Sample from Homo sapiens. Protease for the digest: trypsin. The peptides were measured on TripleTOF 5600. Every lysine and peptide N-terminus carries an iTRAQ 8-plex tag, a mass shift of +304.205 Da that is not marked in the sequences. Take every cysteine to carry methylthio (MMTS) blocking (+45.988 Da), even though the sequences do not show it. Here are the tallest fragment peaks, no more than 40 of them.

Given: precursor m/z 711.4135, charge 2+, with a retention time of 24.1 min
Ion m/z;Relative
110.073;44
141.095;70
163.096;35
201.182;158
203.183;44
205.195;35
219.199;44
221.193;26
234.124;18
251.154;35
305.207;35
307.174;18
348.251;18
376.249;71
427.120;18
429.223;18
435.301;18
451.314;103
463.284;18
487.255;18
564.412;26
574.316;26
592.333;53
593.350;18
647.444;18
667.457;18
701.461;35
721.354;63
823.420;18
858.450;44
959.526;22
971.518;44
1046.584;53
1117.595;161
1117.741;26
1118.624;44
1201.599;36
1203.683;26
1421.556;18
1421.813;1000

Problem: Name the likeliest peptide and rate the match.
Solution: ASEEHLK, probability 99%

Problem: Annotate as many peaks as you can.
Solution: 451.314 (y1), 376.249 (b1), 721.354 (b4), 592.333 (b3), 1046.584 (y6), 110.073 (H immonium), 971.518 (b6), 701.461 (y3), 564.412 (y2), 574.316 (b3-18), 348.251 (a1), 463.284 (b2)

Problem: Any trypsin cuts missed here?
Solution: Missed sites: 0.

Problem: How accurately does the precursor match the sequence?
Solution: The m/z should be 711.4141 in theory, so the error is -0.8 ppm.

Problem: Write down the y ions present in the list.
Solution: y1, y2, y3 and y6.